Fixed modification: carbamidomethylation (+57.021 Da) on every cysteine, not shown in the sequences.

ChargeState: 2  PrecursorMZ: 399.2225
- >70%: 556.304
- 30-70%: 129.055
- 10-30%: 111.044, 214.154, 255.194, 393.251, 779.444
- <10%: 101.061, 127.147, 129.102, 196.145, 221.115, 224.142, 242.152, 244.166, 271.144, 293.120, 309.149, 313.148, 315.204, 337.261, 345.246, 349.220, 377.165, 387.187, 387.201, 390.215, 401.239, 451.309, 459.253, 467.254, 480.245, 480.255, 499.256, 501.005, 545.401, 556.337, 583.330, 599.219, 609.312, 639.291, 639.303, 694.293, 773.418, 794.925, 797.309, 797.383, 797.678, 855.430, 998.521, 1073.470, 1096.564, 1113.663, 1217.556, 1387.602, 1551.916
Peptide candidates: {"QLPGSAPK": "85%"}
Precursor error: -17.4 ppm
Matched intensity: 40%
Backbone bonds with an ion: 4 of 7
Measured neutral mass: 796.430 Da
Termini: one end was not made by the enzyme
Residues whose order the peaks leave open: Q1-L2, G4-S5, P7-K8
Labelled peaks:
- y1-H2O, 129.102
- a2, 214.154
- b2-H2O, 224.142
- b2, 242.152
- y2, 244.166
- y3, 315.204
- y5, 459.253
- y6, 556.304

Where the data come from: The protease used was trypsin. The instrument was TripleTOF 6600.